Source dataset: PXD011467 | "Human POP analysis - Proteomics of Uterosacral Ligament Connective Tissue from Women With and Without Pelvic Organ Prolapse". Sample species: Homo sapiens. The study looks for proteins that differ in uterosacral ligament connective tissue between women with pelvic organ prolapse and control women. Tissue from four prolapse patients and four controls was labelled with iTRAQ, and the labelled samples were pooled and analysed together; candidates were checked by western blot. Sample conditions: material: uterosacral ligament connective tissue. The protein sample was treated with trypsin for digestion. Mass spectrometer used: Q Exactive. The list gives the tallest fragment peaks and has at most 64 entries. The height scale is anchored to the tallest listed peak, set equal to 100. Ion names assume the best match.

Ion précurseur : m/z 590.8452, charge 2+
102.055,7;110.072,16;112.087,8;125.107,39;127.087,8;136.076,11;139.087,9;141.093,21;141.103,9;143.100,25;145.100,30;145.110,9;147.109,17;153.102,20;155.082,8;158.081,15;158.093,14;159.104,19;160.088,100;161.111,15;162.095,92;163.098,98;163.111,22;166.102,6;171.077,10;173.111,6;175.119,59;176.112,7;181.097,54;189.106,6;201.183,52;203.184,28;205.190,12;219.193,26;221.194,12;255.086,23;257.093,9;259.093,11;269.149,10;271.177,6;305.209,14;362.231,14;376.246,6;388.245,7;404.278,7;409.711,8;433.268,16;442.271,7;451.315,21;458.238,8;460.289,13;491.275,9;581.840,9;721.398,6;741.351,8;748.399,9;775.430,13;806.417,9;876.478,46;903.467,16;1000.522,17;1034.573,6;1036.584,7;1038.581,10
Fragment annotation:
* 102.06 = immonium E
* 112.09 = immonium R-NH3
* 158.09 = y1-NH3
* 175.12 = y1
* 271.18 = y2-NH3
* 442.27 = y4-H2O
* 460.29 = y4
* 581.84 = prec-H2O 2+
* 721.40 = b4
* 775.43 = y7
Top hit: (+304.21)-TSVETALR, highly likely
Precursor error: -0.6 ppm | Intensity explained: 12% | Bond coverage: 3 of 7 | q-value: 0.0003 | Source protein: F-actin-capping protein subunit alpha-2 (CAPZA2, P47755) | Measured neutral mass: 1179.676 Da | Order taken from the database: S2-E4, T5-L7